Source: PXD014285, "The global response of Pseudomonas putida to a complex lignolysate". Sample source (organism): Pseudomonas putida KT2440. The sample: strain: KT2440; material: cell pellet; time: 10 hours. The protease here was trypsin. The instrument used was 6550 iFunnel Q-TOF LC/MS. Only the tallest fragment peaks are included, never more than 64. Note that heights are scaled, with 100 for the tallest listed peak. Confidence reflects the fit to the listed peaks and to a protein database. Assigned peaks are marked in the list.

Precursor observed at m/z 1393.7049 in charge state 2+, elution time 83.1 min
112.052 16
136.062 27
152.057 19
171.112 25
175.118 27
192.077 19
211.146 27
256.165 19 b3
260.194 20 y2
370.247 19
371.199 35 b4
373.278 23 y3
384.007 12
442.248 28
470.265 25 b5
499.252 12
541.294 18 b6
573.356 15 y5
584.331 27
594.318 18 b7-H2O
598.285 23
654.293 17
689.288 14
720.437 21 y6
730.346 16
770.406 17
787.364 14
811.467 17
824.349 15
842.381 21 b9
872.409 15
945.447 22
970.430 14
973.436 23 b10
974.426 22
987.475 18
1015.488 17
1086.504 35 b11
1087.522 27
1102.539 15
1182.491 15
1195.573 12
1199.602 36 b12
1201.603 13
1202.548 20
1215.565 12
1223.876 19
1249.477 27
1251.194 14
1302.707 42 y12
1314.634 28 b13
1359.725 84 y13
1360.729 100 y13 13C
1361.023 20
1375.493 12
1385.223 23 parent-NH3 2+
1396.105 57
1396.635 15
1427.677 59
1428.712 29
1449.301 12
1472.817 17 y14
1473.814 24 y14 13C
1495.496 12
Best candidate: AIADVAADDMILDIGPQTAANFAELLK
Confidence in the match: 0.99
Competing matches: n/a
PTMs: none | Chemical formula: C123H200N30O41S | Theoretical neutral mass: 2785.4208 Da | Error: -9.2 ppm | Share of listed intensity explained: 41% | Protein: Phosphoglycerate kinase (pgk, Q88D64) | Precursor neutral mass: 2785.395 Da | Residues the ladder does not order: A1-A3, A7-D9, P16-N21, A23-E24, L26-K27